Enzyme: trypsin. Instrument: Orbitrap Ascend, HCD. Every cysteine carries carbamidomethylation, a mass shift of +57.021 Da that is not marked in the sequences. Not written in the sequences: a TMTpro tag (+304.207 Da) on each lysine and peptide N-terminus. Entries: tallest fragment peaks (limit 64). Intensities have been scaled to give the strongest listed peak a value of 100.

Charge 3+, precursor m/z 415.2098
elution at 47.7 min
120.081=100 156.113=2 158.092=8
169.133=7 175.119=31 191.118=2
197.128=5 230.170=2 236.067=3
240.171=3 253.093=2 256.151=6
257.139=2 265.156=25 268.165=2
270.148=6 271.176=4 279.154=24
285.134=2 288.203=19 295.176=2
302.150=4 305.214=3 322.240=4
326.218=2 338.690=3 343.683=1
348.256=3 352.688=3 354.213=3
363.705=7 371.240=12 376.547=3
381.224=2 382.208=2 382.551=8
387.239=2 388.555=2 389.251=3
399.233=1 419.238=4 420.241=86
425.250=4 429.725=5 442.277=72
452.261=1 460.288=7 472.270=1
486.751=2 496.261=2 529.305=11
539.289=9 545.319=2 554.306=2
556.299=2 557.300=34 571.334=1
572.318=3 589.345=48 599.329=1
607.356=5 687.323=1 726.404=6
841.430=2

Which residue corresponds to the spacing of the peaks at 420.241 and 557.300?
For a gap of 137.059, the match is histidine (H), with residue mass 137.059.

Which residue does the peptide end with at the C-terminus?
R, arginine.

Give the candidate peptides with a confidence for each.
DHFAT[+79.9663]IR
Certainty: almost certain

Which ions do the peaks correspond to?
immonium F 120.08; y1-NH3 158.09; y1 175.12; int HF-CO 257.14; b2-H2O^2 270.15; y2-NH3 271.18; b2^2 279.15; int HF 285.13; y2 288.20; y5-H3PO4^2 295.18; whole tag 305.21; b3-H2O^2 343.68; b3^2 352.69; y6-H3PO4^2 363.71; y3-H3PO4 371.24; precursor-H3PO4^3 382.55; b1 420.24; b5-H3PO4^2 429.73; y4-H3PO4 442.28; a2 529.31; b2-H2O 539.29; b2 557.30; y5-H3PO4 589.35; y5 687.32; y6-H3PO4 726.40

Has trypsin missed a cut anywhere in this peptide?
No missed cleavages.